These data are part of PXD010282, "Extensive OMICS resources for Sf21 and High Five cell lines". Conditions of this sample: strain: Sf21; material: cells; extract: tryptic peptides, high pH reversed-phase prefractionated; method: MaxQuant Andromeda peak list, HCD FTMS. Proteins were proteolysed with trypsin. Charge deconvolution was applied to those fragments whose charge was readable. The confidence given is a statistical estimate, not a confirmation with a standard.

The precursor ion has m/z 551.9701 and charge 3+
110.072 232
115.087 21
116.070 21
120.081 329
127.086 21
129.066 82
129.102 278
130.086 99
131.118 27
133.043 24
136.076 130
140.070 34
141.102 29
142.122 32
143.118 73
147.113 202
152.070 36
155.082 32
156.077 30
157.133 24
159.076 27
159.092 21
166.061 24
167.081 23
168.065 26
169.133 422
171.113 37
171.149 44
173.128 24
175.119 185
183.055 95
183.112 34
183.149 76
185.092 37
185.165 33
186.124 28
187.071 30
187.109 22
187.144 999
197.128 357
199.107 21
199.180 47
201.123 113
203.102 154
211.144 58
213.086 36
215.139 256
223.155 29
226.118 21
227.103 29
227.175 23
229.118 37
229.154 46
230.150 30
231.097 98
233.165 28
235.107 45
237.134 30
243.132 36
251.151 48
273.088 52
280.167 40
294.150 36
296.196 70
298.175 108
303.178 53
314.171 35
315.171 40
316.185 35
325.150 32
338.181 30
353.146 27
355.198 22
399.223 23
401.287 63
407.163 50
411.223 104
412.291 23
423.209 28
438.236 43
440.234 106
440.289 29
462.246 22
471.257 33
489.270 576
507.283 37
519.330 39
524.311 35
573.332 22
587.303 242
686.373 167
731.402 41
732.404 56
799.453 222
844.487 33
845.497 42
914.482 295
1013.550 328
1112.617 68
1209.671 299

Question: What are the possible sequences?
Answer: TLTEPVVDLVFHQR (0.99)

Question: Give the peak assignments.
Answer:
mz,ion
110.072,imm. H
120.081,imm. F
175.119,y1
187.144,a2
197.128,b2-18
199.107,internal EP-28
201.123,internal DL-28
203.102,internal TE-28
213.086,internal TE-18
215.139,b2
227.103,internal EP
229.118,internal DL
231.097,internal TE
296.196,internal PVV
298.175,b3-18
303.178,y2
314.171,internal VVD
316.185,b3
411.223,internal PVVD
423.209,y3-17
440.234,y3
507.283,y8^2
524.311,internal PVVDL
587.303,y4
686.373,y5
799.453,y6
914.482,y7
1013.550,y8
1112.617,y9
1209.671,y10

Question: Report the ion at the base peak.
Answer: m/z: 187.144 | Ion: a2 | Description: the first 2 residues (TL), charge 1+, minus CO

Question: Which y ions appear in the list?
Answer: y1, y2, y3, y4, y5, y6, y7, y8, y9 and y10.

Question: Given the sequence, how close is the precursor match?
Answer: Referenced to the computed m/z of 551.9701, the error is -0.1 ppm.

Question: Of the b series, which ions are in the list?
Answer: b2 and b3.